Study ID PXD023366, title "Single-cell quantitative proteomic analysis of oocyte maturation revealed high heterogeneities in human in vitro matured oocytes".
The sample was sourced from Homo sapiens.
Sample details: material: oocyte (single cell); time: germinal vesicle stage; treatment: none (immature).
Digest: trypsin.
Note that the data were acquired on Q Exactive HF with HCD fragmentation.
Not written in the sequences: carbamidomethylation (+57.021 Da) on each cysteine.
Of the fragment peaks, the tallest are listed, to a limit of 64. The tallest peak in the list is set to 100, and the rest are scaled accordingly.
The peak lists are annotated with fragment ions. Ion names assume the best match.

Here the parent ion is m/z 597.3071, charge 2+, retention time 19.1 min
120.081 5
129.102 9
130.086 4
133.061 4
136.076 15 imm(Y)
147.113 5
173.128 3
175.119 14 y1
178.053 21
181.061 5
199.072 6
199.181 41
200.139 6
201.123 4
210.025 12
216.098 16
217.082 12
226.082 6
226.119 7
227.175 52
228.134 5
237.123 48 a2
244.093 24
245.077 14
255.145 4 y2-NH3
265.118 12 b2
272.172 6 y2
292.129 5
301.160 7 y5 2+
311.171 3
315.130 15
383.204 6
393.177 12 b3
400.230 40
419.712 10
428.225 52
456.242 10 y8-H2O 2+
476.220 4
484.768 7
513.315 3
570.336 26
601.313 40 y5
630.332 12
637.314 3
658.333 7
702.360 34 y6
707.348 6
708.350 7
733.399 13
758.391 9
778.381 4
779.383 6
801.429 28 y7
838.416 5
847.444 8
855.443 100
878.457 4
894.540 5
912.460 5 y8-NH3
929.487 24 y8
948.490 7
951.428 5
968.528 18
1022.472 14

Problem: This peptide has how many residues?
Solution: It contains 10 residues.

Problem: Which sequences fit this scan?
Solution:
  TYQVTPMTPR | 99%